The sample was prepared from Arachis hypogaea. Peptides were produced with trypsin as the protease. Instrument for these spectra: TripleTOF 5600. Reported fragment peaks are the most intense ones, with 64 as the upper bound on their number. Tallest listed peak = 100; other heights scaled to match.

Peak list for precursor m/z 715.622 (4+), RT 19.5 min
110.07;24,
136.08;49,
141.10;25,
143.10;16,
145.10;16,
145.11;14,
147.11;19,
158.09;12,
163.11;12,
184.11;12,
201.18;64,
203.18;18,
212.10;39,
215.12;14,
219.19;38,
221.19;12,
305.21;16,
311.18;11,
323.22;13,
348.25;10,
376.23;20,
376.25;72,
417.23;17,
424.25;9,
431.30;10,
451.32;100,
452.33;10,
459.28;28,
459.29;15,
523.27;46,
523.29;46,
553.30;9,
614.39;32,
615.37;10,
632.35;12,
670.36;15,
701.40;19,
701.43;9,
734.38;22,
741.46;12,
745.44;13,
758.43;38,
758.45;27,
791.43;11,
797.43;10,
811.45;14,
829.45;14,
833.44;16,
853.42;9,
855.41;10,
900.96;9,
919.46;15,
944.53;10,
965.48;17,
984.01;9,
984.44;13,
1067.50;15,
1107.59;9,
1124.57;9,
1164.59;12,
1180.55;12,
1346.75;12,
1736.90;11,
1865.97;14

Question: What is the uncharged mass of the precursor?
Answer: M = (m/z − 1.00728) × 4 = 2858.459 Da.

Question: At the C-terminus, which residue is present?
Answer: That is lysine (K).

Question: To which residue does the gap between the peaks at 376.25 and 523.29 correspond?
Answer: Delta = 147.04; match: methionine (M) with oxidation (residue mass 147.04).

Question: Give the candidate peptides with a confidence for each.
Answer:
1) [iTRAQ8plex]-AM[Oxidation]PNVLMLRPADGNETAGSYK[iTRAQ8plex] (confidence 99%)

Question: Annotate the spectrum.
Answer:
m/z 451.32: y1
m/z 376.25: b1
m/z 136.08: imm Y
m/z 523.29: b2
m/z 758.43: y4
m/z 614.39: y2
m/z 734.38: b4
m/z 701.40: y3
m/z 965.48: b15(2+)
m/z 833.44: b5
m/z 305.21: cleaved tag
m/z 1865.97: b15-64
m/z 811.45: y5-18
m/z 1346.75: b9
m/z 348.25: a1
m/z 900.96: b14(2+)
m/z 424.25: PNVL internal

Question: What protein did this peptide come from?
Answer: transketolase (Ahy_A02g006335, A0A445EA33), residues 559 to 579; it is shared, with other genes numbering 1.